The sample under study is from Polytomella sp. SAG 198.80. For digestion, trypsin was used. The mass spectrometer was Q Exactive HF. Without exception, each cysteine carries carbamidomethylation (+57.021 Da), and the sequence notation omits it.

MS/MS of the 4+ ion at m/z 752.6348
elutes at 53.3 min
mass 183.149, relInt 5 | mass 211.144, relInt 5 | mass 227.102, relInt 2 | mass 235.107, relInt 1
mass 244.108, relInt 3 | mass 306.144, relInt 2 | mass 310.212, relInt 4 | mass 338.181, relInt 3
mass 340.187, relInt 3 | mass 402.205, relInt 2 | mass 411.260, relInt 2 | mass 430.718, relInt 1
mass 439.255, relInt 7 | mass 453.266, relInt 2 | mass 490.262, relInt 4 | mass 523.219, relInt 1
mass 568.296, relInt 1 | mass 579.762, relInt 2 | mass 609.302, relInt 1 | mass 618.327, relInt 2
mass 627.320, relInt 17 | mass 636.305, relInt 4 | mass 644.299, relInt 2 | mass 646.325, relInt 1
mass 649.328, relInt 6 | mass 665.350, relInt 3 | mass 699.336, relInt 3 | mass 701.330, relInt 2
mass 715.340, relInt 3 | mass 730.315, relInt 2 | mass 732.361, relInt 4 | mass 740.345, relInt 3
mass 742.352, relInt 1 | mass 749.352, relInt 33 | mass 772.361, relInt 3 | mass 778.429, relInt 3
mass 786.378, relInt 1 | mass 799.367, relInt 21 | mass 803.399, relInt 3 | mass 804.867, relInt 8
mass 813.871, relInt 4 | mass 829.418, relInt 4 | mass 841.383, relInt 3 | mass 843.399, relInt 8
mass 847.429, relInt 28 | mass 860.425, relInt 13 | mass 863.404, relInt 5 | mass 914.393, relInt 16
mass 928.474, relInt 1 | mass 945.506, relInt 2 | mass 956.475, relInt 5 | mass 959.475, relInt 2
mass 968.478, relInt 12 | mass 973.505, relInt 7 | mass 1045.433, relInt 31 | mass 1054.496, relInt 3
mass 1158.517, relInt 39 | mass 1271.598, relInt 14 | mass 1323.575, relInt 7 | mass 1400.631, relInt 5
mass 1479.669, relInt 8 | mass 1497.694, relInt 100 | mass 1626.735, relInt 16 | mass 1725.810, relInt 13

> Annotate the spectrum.
| m/z | ion |
|---|---|
| 627.320 | y5 |
| 742.352 | y6 +D |
| 799.367 | y7 +G |
| 914.393 | y8 +D |
| 1045.433 | y9 +M |
| 523.219 | y9++ |
| 1158.517 | y10 +L |
| 579.762 | y10++ |
| 1271.598 | y11 +I |
| 636.305 | y11++ |
| 1400.631 | y12 +E |
| 1497.694 | y13 +P |
| 749.352 | y13++ |
| 1626.735 | y14 +E |
| 813.871 | y14++ |
| 1725.810 | y15 +V |
| 863.404 | y15++ |
| 968.478 | y17++ +PI |
| 235.107 | b2 +YA |
| 306.144 | b3 +A |
| 490.262 | b5 +IA |
| 618.327 | b6 +Q |
| 732.361 | b7 +N |
| 803.399 | b8 +A |
| 860.425 | b9 +G |
| 973.505 | b10 +L |
| 609.302 | y5-H2O |
| 1479.669 | y13-H2O |
| 740.345 | y13-H2O++ |
| 804.867 | y14-H2O++ |
| 959.475 | y17-H2O++ |
| 715.340 | b7-NH3 |
| 786.378 | b8-NH3 |
| 843.399 | b9-NH3 |
| 956.475 | b10-NH3 |
| 945.506 | a10 |
| 183.149 | internal-PI-CO |
| 211.144 | internal-PI |
| 227.102 | internal-EP |
| 310.212 | internal-LVP |
| 338.181 | internal-HSI |
| 340.187 | internal-PEI |
| 439.255 | internal-PIVE |
| 453.266 | internal-PEIL |
| 665.350 | internal-PIVEPE |
| 699.336 | internal-PEILMD |

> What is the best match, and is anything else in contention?
YAAIAQNAGLVPIVEPEILMDGDHSIDR
ID confidence: 99%
Other contenders: none

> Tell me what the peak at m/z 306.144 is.
The peak at m/z 306.144 is assigned to b3, which represents the first 3 residues (YAA), charge 1+.

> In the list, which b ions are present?
b2, b3, b5, b6, b7, b8, b9 and b10.

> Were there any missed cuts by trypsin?
It has none.

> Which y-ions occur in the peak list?
y5, y6, y7, y8, y9, y10, y11, y12, y13, y14, y15 and y17.